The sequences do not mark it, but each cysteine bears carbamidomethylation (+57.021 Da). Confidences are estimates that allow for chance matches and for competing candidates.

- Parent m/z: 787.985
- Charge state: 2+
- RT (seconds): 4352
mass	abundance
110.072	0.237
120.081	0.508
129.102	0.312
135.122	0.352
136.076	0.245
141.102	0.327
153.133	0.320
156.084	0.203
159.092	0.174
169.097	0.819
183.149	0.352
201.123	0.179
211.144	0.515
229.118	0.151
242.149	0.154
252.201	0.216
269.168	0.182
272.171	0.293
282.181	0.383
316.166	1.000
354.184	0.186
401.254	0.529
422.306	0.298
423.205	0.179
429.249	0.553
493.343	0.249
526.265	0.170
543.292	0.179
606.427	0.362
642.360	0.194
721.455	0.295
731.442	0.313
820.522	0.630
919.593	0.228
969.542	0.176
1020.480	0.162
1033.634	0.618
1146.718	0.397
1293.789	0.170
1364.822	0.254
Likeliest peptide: IPAFLNVVDIAGLVK(+6), very strong, 99%
Modifications: a heavy SILAC label on K15
Monoisotopic mass: 1573.9539 Da
Share of listed intensity explained: 82%
Protein's organism: Mus musculus
Stretches of unproven order: G12-L13
Explained peaks: imm(F) = 120.081; y1-H2O = 135.122; int PA-CO = 141.102; y1 = 153.133; int PA = 169.097; a2 = 183.149; int DI-CO = 201.123; b2 = 211.144; int DI = 229.118; int IAG = 242.149; y2 = 252.201; b3 = 282.181; int PAF = 316.166; a4 = 401.254; y4 = 422.306; b4 = 429.249; y5 = 493.343; int PAFLN = 543.292; y6 = 606.427; int PAFLNV = 642.360; y7 = 721.455; y14^2+ = 731.442; y8 = 820.522; y9 = 919.593; b9 = 969.542; y10 = 1033.634; y11 = 1146.718; y12 = 1293.789; y13 = 1364.822

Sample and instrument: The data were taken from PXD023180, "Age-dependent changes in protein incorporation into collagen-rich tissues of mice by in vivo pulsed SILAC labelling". The origin of the sample is Mus musculus. The proteins underwent trypsin digestion. Fragmented by HCD.